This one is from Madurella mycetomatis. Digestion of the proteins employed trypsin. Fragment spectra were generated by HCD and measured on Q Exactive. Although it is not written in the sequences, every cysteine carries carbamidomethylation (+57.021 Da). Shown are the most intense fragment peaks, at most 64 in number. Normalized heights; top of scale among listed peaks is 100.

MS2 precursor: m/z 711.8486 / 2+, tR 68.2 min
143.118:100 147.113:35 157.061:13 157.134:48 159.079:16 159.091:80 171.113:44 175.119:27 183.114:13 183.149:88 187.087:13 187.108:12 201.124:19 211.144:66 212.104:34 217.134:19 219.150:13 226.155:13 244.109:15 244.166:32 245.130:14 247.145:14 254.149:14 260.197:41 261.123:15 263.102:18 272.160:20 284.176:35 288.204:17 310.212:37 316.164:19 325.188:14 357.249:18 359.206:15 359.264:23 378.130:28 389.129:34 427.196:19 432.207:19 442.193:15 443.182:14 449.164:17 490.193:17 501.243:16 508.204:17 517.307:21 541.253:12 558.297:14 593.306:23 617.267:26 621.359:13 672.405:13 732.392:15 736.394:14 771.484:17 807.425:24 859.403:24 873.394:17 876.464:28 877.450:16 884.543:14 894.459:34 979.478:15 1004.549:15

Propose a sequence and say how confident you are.
GIDGWSADDFVIK
Assignment confidence: secure
Other candidates: none found

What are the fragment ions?
143.118 -> a2+; 147.113 -> y1+; 159.091 -> immonium W; 171.113 -> b2+; 260.197 -> y2+; 359.264 -> y3+; 378.130 -> int. DDF; 389.129 -> int. SADD; 449.164 -> int. ADDF; 621.359 -> y5+; 736.394 -> y6+; 807.425 -> y7+; 894.459 -> y8+

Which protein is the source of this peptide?
Thymidylate synthase (MMYC01_207157, A0A175W044), residues 326 to 338.

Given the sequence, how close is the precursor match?
Calc. m/z 711.8486, error 0.0 ppm.

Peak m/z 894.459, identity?
For m/z 894.459, the assignment is y8+: the last 8 residues (SADDFVIK), charge 1+.

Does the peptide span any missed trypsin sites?
Zero.